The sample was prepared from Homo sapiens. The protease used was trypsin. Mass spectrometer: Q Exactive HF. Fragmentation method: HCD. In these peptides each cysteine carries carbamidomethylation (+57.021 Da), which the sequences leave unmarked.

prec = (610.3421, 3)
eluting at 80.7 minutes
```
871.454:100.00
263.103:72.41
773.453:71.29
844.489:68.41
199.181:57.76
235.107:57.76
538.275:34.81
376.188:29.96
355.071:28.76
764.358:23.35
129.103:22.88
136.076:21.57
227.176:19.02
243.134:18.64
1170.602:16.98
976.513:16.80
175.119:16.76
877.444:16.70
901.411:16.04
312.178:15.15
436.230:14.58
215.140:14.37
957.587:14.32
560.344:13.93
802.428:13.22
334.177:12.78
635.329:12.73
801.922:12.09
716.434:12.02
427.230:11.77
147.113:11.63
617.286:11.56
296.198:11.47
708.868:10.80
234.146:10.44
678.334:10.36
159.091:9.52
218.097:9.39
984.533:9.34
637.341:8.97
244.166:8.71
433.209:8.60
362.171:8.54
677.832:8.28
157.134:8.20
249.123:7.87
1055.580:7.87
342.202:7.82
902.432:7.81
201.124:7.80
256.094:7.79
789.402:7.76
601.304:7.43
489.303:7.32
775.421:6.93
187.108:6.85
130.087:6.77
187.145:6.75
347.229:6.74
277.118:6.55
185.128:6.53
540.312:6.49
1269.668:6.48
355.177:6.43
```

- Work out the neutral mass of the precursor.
  1828.004 Da, the result of (m/z minus 1.00728) times 3.

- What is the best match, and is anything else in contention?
  IISVFVDALPHVPEHR (confident)

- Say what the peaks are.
  y7 at 871.45, a2 at 199.18, y4 at 538.28, b2 at 227.18, y10 at 1170.60, y1 at 175.12, y2 at 312.18, y7(2+) at 436.23, b5 at 560.34, y14(2+) iso1 at 802.43, internal-SVF at 334.18, y14(2+) at 801.92, b3-H2O at 296.20, y12(2+) at 708.87, y8 at 984.53, y5 at 637.34, internal-FVDA at 433.21, internal-FVD at 362.17, y9 at 1055.58, y11 at 1269.67

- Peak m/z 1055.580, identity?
  mz=1055.580; ion=y9; description=the last 9 residues (ALPHVPEHR), charge 1+

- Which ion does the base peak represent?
  m/z 871.454: y7, the last 7 residues (PHVPEHR), charge 1+.

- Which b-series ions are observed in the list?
  b2 and b5.

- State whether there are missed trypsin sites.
  No, none.